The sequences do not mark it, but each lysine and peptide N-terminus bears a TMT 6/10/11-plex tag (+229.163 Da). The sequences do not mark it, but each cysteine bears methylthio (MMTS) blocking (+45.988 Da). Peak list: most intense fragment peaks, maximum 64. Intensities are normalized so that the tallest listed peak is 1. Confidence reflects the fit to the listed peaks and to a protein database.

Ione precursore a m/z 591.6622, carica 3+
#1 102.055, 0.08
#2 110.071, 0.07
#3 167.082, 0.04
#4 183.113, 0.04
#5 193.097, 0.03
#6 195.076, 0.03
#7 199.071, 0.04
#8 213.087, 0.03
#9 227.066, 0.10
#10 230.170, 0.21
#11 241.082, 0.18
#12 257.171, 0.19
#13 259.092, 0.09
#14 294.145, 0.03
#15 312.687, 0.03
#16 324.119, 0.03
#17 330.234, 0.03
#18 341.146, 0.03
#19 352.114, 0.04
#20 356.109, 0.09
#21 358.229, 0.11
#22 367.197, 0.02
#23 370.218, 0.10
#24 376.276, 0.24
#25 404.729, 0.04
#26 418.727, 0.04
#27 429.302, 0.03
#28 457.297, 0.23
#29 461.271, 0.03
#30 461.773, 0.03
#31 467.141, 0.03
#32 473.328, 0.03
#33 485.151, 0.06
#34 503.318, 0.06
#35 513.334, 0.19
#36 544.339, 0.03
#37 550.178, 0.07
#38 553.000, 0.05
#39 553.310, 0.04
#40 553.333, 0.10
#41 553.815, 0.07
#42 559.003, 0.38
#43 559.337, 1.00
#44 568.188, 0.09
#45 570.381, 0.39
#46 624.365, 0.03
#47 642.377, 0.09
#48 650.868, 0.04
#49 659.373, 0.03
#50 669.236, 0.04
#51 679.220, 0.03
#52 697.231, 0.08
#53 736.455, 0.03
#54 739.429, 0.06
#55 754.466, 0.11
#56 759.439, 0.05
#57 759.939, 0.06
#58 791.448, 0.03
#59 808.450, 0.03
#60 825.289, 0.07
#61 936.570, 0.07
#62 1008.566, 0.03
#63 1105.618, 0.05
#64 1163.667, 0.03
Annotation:
- 376.28: y1
- 513.33: y2
- 257.17: y2++
- 642.38: y3
- 739.43: y4
- 370.22: y4++
- 358.23: b1
- 457.30: b2
- 570.38: b3
- 754.47: b5
- 624.37: y3-H2O
- 312.69: y3-H2O++
- 808.45: y5-H3PO4
- 404.73: y5-H3PO4++
- 461.27: y6-H3PO4++
- 1008.57: y7-H3PO4
- 1105.62: y8-H3PO4
- 553.31: y8-H3PO4++
- 736.46: b5-H2O
- 936.57: b7-H3PO4
- 330.23: a1
- 429.30: a2
- 559.00: precursor-H3PO4+++
- 102.06: imm E
- 110.07: imm H
- 230.17: whole tag
- 461.77: y6-H3PO4++ iso1
Interpretation: QVLPSLS[+79.9663]PEHK
P(correct): 99%
Molecular formula: C71[13C]8H132N17[15N]2O24P
Error: +0.5 ppm
Bonds covered: 8 of 10
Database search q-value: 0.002
Protein: Serine/arginine repetitive matrix protein 2 (Srrm2, Q8BTI8)
Location: 1210-1220
Observed mass: 1771.965 Da
Peptide ends: one end was not made by the enzyme
Order taken from the database: P4-S5, L6-S7

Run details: In terms of species, the sample is from Mus musculus. Sample details: strain: C57BL/6J; material: quadriceps muscle; extract: TiO2 phosphopeptide enrichment (acetyl-lysine flow-through); sex: male; mixed groups: young, aged, aged + Corylin, pooled reference. Proteolysis: trypsin. Instrument of acquisition: Orbitrap Fusion Lumos.